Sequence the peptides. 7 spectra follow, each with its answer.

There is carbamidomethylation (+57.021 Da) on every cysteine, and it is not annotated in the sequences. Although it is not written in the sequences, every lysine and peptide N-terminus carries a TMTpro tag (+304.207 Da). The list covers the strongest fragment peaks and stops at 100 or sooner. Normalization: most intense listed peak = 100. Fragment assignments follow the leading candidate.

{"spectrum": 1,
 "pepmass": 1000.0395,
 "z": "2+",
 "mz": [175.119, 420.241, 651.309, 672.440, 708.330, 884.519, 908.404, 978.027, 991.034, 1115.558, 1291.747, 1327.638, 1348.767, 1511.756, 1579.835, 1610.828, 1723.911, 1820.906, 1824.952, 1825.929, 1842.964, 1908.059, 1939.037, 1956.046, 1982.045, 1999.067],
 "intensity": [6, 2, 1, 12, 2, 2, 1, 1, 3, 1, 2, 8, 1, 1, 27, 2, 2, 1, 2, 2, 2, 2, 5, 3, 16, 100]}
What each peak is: y1 +R (175.119) | y6 (672.440) | y8 +PD (884.519) | y12 (1291.747) | y13 +G (1348.767) | y15 +AC (1579.835) | b1 +D (420.241) | b3 +AC (651.309) | b4 +G (708.330) | b8 (1115.558) | b10 +PD (1327.638) | b12 +AI (1511.756) | b13 +V (1610.828) | b14 +I (1723.911) | b15 +T (1824.952) | parent-H2O++ (991.034) | parent (1999.067)
Plausible peptides:
* DACGPPGRPDAIVITR | almost certain, 99%

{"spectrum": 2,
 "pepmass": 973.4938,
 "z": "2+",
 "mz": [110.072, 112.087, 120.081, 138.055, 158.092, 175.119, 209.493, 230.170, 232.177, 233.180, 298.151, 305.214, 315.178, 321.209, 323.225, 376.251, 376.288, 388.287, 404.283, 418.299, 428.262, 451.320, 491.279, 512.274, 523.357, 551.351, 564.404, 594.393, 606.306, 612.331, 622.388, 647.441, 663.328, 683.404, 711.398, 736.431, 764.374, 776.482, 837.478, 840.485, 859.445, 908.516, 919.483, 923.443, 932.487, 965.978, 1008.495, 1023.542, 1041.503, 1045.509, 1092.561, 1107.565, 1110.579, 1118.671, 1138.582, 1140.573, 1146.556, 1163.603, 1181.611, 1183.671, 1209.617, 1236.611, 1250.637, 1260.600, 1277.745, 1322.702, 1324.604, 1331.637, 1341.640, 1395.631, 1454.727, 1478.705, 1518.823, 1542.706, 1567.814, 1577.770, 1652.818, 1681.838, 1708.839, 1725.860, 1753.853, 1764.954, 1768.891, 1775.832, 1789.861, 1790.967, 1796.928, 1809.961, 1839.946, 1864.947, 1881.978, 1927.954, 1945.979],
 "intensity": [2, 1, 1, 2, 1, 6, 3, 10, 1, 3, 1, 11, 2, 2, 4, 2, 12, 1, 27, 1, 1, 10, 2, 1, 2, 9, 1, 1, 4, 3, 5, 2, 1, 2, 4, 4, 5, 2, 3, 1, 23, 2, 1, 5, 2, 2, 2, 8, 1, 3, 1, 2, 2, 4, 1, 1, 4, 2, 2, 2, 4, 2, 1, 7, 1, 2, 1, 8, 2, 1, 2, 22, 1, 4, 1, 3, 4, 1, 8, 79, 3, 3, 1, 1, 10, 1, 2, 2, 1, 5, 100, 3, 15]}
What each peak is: y1 +R (175.119) | y8 (923.443) | y12 (1324.604) | y13 +A (1395.631) | y14 +F (1542.706) | b1 +V (404.283) | b2 +F (551.351) | b3 +A (622.388) | b4 +N (736.431) | b5 +T (837.478) | b6 +A (908.516) | b7 +D (1023.542) | b8 +S (1110.579) | b9 +A (1181.611) | b10 +C (1341.640) | b11 +L (1454.727) | b12 +L (1567.814) | y1-NH3 (158.092) | y3-CH4SO (315.178) | y4-CH4SO (428.262) | y8-CH4SO (859.445) | y10-CH4SO (1045.509) | y11-CH4SO (1146.556) | y12-CH4SO (1260.600) | y13-CH4SO (1331.637) | y14-CH4SO (1478.705) | b8-H2O (1092.561) | b9-H2O (1163.603) | b14-H2O (1753.853) | a1 (376.288) | a2 (523.357) | a3 (594.393) | parent (1945.979) | Imm-R-NH3 (112.087) | Imm-F (120.081) | tag ion (305.214)
Plausible peptides:
* VFANTADSACLLGM(+15.99)R | almost certain, 99%

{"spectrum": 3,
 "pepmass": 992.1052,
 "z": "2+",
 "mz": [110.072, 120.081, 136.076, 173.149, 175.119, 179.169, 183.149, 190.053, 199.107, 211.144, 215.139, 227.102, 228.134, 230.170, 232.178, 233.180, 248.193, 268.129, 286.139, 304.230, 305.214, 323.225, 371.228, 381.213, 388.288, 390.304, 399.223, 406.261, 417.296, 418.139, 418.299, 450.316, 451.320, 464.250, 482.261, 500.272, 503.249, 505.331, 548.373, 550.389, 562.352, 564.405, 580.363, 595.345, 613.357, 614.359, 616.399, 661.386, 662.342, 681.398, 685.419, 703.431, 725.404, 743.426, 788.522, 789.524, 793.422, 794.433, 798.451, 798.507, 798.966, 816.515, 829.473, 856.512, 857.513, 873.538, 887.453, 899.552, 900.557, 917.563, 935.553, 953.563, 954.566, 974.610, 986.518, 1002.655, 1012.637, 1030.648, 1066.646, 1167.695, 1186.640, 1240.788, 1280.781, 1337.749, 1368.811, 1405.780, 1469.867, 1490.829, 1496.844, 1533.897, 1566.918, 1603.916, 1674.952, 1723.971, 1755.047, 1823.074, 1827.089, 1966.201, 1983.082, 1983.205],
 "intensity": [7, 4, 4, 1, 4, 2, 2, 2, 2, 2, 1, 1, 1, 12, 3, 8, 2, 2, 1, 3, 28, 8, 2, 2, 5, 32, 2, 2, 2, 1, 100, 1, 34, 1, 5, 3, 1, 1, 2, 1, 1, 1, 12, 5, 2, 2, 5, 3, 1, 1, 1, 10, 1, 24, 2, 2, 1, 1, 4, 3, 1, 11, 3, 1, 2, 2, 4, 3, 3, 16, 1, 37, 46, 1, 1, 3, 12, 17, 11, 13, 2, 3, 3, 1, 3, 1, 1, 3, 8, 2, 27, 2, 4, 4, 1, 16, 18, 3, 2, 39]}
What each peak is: y1 +K (451.320) | y2 +E (580.363) | y3 +Y (743.426) | y4 +I (856.512) | y5 +P (953.563) | y6 +L (1066.646) | y7 +T (1167.695) | y8 +I (1280.781) | b1 +L (418.299) | b3 +PT (616.399) | b4 +S (703.431) | b5 +I (816.515) | b6 +T (917.563) | b7 +L (1030.648) | b9 +PI (1240.788) | y2-H2O (562.352) | y5-H2O (935.553) | b4-H2O (685.419) | b5-H2O (798.507) | b6-H2O (899.552) | b7-H2O (1012.637) | a1 (390.304) | a5 (788.522) | a7 (1002.655) | parent (1983.205) | int(LP-CO) (183.149) | int(PT) (199.107) | int(LP) (211.144) | int(IT) (215.139) | int(PTS-H2O) (268.129) | int(PTS) (286.139) | int(PTSI) (399.223) | int(PTSIT) (500.272) | int(PIYE) (503.249) | int(PTSITL) (613.357) | Imm-Y (136.076) | tag ion (305.214) | b6-H2O iso1 (900.557)
Plausible peptides:
* LPTSITLPIYEK | almost certain, 99%

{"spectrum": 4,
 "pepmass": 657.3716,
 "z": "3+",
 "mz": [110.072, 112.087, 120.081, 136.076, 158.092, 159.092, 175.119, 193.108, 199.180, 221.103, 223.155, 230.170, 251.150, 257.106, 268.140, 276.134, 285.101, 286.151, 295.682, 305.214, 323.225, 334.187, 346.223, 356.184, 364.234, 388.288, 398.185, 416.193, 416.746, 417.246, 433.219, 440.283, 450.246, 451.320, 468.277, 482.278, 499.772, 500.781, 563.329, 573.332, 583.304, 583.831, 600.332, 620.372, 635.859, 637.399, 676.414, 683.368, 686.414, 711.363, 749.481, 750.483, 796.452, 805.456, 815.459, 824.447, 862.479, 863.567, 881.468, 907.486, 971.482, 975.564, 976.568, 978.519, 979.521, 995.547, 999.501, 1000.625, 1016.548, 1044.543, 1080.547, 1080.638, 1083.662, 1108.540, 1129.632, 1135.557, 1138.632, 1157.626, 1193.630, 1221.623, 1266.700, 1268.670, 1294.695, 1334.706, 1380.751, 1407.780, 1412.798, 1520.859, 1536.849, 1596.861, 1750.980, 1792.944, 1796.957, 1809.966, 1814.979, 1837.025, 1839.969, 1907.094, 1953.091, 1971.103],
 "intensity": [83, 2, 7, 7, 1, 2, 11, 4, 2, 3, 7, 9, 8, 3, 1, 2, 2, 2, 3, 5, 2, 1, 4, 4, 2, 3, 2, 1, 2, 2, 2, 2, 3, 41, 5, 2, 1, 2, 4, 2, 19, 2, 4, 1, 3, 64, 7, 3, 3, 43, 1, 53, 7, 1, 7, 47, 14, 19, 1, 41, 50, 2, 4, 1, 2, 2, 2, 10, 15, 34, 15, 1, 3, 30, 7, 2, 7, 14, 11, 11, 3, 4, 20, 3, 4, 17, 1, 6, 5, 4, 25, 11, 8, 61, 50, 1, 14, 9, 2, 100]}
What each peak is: y1 +R (175.119) | y3 +FQ (450.246) | y4 +I (563.329) | y5 +I (676.414) | y6 +E (805.456) | y7 +G (862.479) | y8 +L (975.564) | y9 +Y (1138.632) | y11 +LE (1380.751) | y12 +R (1536.849) | b2++ +ER (295.682) | b4++ +LE (416.746) | b5 +Y (995.547) | b8 +LGE (1294.695) | b9 +I (1407.780) | b10 +I (1520.859) | y1-NH3 (158.092) | y2-NH3 (286.151) | y3-NH3 (433.219) | b2-NH3 (573.332) | b3-NH3 (686.414) | b4-NH3 (815.459) | b5-NH3 (978.519) | a8 (1266.700) | Imm-R-NH3 (112.087) | Imm-F (120.081) | Imm-Y (136.076) | tag ion (305.214) | b4++ iso1 (417.246) | b5-NH3 iso1 (979.521)
Plausible peptides:
* ERLEYLGEIIFQR | highly likely, 90%

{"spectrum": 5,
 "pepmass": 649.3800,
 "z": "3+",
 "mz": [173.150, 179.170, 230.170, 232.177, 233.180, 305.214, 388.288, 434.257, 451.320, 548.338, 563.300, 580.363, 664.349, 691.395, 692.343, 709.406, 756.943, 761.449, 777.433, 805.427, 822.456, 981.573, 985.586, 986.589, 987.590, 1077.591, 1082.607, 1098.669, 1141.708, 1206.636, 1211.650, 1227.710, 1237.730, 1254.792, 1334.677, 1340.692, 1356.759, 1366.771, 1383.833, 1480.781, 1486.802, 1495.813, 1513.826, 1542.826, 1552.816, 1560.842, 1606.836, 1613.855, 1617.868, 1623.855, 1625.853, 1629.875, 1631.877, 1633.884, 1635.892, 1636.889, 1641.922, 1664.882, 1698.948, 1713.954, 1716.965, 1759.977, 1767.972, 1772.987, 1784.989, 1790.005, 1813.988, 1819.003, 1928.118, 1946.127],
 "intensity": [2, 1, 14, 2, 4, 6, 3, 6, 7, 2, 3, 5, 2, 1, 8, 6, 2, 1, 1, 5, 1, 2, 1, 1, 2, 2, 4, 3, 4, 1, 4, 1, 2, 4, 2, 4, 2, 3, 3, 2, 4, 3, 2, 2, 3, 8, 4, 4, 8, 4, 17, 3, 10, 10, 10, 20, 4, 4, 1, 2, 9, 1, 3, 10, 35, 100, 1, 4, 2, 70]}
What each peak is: y1 +K (451.320) | y2 +E (580.363) | y3 +E (709.406) | y4 +K (1141.708) | y5 +I (1254.792) | y6 +E (1383.833) | y7++ +E (756.943) | b1 +E (434.257) | b2 +E (563.300) | b3 +E (692.343) | b4 +I (805.427) | b5 +K (1237.730) | b6 +E (1366.771) | b7 +E (1495.813) | y3-H2O (691.395) | a3 (664.349) | a4 (777.433) | parent (1946.127) | tag ion (305.214)
Plausible peptides:
* EEEIKEEK | highly likely, 90%

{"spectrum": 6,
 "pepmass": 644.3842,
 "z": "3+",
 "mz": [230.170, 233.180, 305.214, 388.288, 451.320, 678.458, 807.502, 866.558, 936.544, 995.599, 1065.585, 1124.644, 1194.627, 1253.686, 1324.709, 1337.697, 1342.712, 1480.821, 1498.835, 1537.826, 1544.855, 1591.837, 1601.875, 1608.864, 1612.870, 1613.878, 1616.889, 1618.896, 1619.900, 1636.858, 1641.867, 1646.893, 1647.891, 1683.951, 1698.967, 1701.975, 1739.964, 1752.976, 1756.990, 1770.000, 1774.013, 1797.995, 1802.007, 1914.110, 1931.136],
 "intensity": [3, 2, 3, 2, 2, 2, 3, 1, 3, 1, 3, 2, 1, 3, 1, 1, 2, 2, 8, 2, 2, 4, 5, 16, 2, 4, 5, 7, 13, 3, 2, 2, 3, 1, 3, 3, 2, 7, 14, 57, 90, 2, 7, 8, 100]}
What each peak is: y1 +K (451.320) | y3 +AR (678.458) | y4 +E (807.502) | y5 +E (936.544) | y6 +E (1065.585) | y7 +E (1194.627) | b2 +KE (866.558) | b3 +E (995.599) | b4 +E (1124.644) | b5 +E (1253.686) | b7 +AR (1480.821) | parent (1931.136) | tag ion (305.214)
Plausible peptides:
* KEEEEARK | highly likely, 90%

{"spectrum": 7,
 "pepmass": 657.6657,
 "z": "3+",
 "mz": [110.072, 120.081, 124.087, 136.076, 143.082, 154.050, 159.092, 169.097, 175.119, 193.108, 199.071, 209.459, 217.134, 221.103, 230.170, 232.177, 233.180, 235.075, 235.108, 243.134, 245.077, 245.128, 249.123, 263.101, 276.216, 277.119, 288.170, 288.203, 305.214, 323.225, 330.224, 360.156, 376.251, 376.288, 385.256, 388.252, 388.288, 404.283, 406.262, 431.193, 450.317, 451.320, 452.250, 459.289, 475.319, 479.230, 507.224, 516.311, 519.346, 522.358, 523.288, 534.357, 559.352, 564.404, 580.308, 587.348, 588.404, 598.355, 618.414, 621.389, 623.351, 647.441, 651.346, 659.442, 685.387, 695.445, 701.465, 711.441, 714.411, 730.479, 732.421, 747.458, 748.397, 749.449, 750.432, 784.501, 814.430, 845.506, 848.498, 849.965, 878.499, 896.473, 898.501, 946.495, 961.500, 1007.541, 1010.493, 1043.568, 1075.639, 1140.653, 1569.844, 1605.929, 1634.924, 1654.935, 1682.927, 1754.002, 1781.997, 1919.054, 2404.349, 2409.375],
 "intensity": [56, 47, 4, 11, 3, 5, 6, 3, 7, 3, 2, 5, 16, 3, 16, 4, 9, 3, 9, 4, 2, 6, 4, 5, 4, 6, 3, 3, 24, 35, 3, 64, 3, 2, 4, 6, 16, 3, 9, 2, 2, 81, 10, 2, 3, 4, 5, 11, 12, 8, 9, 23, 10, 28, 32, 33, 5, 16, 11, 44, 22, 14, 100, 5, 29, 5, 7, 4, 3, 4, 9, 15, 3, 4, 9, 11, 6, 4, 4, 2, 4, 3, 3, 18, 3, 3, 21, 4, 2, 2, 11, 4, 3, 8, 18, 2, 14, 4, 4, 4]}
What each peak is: y1 +K (451.320) | y2 +M(+15.99) (598.355) | y3 +S (685.387) | y4 +E (814.430) | y5 +F (961.500) | b1 +M(+15.99) (452.250) | b2 +A (523.288) | b3 +G (580.308) | b4 +A (651.346) | b5 +P (748.397) | b7 +FD (1010.493) | y2-CH4SO (534.357) | y3-CH4SO (621.389) | y4-CH4SO (750.432) | b2-CH4SO (459.289) | b3-CH4SO (516.311) | b4-CH4SO (587.348) | b7-CH4SO (946.495) | a4 (623.351) | int(PFD) (360.156) | int(APFD) (431.193) | int(PFDF) (507.224) | Imm-F (120.081) | tag ion (305.214)
Plausible peptides:
* M(+15.99)AGAPFDFESM(+15.99)K | almost certain, 99%

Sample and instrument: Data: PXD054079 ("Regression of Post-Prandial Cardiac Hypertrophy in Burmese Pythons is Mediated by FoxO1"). The sample under study is from Python bivittatus. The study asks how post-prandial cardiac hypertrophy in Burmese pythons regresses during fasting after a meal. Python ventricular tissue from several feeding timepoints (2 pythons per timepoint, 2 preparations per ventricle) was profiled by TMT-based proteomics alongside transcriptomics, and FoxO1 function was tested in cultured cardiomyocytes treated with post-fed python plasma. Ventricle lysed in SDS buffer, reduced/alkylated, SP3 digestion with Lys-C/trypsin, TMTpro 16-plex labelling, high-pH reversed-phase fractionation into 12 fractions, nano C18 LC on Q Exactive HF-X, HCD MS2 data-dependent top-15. The peptides come from proteins digested with trypsin. Data were collected on Q Exactive HF-X. Charge deconvolution was applied to those fragments whose charge was readable.